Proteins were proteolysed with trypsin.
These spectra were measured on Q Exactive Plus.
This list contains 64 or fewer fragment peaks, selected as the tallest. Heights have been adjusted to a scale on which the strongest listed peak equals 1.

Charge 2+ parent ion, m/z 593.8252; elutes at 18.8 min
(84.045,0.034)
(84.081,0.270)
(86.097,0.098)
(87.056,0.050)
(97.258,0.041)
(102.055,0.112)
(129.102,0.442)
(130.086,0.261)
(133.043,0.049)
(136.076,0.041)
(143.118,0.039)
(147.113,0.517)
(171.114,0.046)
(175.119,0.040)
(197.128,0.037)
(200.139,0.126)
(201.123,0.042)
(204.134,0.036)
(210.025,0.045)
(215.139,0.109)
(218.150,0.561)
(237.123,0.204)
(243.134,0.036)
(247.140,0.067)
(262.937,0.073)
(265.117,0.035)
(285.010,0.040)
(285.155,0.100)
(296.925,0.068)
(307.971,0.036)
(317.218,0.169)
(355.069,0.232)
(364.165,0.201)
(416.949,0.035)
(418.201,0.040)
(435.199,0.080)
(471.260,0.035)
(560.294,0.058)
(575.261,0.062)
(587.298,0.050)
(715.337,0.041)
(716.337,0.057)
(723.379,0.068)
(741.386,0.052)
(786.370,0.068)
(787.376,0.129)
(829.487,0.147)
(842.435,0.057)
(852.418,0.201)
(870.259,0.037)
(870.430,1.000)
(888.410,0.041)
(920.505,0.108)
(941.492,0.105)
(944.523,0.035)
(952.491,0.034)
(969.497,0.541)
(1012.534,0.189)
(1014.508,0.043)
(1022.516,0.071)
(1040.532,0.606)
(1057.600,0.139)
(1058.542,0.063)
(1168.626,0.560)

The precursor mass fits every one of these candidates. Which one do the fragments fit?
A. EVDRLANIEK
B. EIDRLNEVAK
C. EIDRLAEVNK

B = EIDRLNEVAK.

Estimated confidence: 0.99
Interpreted peaks:
immonium E-H2O	84.045
immonium K-NH3	84.081
immonium L/I	86.097
immonium N	87.056
a1	102.055
y1-H2O	129.102
y1-NH3	130.086
internal VA-CO	143.118
y1	147.113
internal VA	171.114
y2-H2O	200.139
y2-NH3	201.123
a2	215.139
y2	218.150
b2	243.134
y3	317.218
b6-H2O	723.379
b6	741.386
y7	829.487
a7	842.435
b7-H2O	852.418
b7	870.430
y8	944.523
b8	969.497
a9	1012.534
b9-H2O	1022.516
b9	1040.532
y9	1057.600